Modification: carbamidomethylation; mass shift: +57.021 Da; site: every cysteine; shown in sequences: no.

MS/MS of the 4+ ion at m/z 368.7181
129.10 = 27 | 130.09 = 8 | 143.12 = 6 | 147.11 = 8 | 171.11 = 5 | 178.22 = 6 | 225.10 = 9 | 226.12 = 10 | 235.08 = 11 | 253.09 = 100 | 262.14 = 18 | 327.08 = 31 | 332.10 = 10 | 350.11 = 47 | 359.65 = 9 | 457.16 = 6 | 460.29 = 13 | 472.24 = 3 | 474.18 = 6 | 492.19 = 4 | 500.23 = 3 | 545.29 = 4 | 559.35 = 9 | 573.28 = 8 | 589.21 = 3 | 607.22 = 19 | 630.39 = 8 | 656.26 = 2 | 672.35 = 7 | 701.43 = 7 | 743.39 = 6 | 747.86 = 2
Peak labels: 147.11 = y1 +K; 460.29 = y4 +ANK; 559.35 = y5 +V; 630.39 = y6 +A; 701.43 = y7 +A; 573.28 = b5; 672.35 = b6 +V; 129.10 = y1-H2O; 130.09 = y1-NH3; 545.29 = a5
Proposed sequence: VTKEDVVAAVANKK
Estimated probability: 0.99
Calculated monoisotopic mass: 1470.8406 Da
Precursor mass error: +1.8 ppm
Order not shown by the fragments: V1-D5, A11-K13

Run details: Proteolytic enzyme: trypsin. Run on Orbitrap Fusion Lumos, fragmented with HCD.